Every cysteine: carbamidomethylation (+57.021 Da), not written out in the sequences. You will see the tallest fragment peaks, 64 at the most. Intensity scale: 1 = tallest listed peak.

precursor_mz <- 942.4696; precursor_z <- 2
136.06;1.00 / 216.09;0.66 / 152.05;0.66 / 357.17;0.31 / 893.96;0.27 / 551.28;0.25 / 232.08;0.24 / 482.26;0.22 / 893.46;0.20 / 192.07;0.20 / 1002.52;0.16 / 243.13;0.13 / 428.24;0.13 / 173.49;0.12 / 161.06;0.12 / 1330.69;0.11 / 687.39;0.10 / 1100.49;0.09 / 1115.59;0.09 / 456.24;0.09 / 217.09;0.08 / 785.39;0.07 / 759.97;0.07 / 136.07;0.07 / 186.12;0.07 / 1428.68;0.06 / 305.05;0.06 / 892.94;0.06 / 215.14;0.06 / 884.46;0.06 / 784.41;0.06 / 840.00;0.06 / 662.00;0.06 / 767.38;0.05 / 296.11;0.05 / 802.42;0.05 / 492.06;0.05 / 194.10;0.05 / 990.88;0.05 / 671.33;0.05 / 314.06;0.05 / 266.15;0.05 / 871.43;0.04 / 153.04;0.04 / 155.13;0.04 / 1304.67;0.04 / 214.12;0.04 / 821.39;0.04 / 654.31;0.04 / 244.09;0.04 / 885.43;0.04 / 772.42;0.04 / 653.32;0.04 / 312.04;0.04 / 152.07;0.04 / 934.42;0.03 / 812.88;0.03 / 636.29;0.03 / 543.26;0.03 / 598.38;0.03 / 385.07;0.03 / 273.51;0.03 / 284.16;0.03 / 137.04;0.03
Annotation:
mz,ion
155.13,y1 +K[Label:13C(6)15N(2)]
284.16,y2 +E
482.26,y4 +PT
785.39,y6 +K[Label:13C(6)15N(2)]S[Phospho]
1100.49,y9 +SLD
1428.68,y12 +SQL
821.39,y14^2 +NV
243.13,b2 +LE
357.17,b3 +N
456.24,b4 +V
543.26,b5 +S
671.33,b6 +Q
784.41,b7 +L
871.43,b8 +S
266.15,y2-H2O
551.28,y5-H3PO4
687.39,y6-H3PO4
802.42,y7-H3PO4
1002.52,y9-H3PO4
1115.59,y10-H3PO4
1330.69,y12-H3PO4
772.42,y14-H3PO4^2
812.88,y14-NH3^2
653.32,b6-H2O
654.31,b6-NH3
767.38,b7-NH3
1304.67,b12-H3PO4
215.14,a2
428.24,a4
893.46,precursor-H3PO4^2
893.96,precursor-H3PO4^2 M+1
Putative peptide: LENVSQLSLDK[Label:13C(6)15N(2)]S[Phospho]PTEK[Label:13C(6)15N(2)]
Probability correct: 0.99
Could also be: none found
Formula: C64[13C]12H131N16[15N]4O32P | Calculated monoisotopic mass: 1882.9260 Da | Precursor mass error: -0.7 ppm | Taxon: Homo sapiens | Neutral mass: 1882.925 Da | Stretches of unproven order: L1-E2, L9-D10, K11-S12, P13-T14

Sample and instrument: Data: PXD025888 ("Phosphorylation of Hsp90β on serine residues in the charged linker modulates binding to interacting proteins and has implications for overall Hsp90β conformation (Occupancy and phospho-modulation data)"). The sample is from Homo sapiens. The data come from Orbitrap Fusion.